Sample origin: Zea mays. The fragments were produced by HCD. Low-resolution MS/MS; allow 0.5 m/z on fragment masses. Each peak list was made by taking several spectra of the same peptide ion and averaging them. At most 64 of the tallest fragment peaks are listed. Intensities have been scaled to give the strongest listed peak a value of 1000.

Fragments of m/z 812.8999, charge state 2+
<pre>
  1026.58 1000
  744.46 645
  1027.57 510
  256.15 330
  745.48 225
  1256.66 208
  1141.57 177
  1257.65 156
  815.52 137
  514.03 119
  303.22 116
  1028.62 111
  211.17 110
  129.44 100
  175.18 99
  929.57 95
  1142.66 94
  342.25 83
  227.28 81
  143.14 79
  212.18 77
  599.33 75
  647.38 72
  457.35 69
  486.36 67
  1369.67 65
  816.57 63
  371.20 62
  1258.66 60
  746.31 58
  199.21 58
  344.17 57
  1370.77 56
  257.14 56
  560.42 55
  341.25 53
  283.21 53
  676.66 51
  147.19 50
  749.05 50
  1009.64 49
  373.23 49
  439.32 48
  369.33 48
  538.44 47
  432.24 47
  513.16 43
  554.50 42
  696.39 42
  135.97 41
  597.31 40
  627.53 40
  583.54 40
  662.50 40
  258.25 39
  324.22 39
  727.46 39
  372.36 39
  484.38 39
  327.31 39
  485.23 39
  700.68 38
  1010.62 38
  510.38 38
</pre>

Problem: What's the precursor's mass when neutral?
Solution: Result 1623.785 Da; calc: (m/z − 1.00728) × 2.

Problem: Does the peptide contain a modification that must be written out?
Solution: No modifications to list.

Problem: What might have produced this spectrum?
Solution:
1. AALLDDPNAPSGAEQR (confidence 99%)

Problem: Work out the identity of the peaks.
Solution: b2 = 143.14, y1 = 175.18, b3 = 256.15, y2 = 303.22, a4 = 341.25, b4 = 369.33, y3 = 432.24, b5 = 484.38, y4-NH3 = 486.36, y10++ = 514.03, y5 = 560.42, b6 = 599.33, y6 = 647.38, b7 = 696.39, y7-NH3 = 727.46, y7 = 744.46, y7 isotope = 745.48, y8 = 815.52, y8 isotope = 816.57, y9 = 929.57, y10 = 1026.58, y10 isotope = 1027.57, y11 = 1141.57, y11 isotope = 1142.66, y12 = 1256.66, y12 isotope = 1257.65, y13 = 1369.67, y13 isotope = 1370.77

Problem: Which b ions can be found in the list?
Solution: b2, b3, b4, b5, b6 and b7.

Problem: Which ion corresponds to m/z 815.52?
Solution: The signal at m/z 815.52 is annotated y8: the last 8 residues (APSGAEQR), charge 1+.

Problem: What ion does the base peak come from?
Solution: m/z 1026.58 is due to y10, that is, the last 10 residues (PNAPSGAEQR), charge 1+.

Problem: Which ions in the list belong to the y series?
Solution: y1, y2, y3, y5, y6, y7, y8, y9, y10, y11, y12 and y13.